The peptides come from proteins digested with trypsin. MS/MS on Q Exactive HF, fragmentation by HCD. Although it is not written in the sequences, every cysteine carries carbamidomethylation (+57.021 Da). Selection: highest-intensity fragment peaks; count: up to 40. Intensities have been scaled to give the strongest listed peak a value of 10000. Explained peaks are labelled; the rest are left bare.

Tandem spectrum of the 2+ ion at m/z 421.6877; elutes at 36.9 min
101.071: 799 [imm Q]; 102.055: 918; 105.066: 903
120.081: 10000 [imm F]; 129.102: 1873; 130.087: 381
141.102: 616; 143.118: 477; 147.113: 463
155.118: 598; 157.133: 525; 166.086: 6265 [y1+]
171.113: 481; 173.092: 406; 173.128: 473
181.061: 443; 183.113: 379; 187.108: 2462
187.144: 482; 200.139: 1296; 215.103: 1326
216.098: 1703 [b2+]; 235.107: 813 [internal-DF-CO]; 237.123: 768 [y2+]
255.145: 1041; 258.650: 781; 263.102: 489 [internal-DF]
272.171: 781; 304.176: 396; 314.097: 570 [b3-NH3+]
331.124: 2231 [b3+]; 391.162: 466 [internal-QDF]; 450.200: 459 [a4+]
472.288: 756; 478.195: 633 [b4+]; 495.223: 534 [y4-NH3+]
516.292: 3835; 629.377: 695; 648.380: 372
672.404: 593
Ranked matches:
1. SQDFQAF: probable
Monoisotopic mass: 841.3606 Da
Cleavage: one end was not made by the enzyme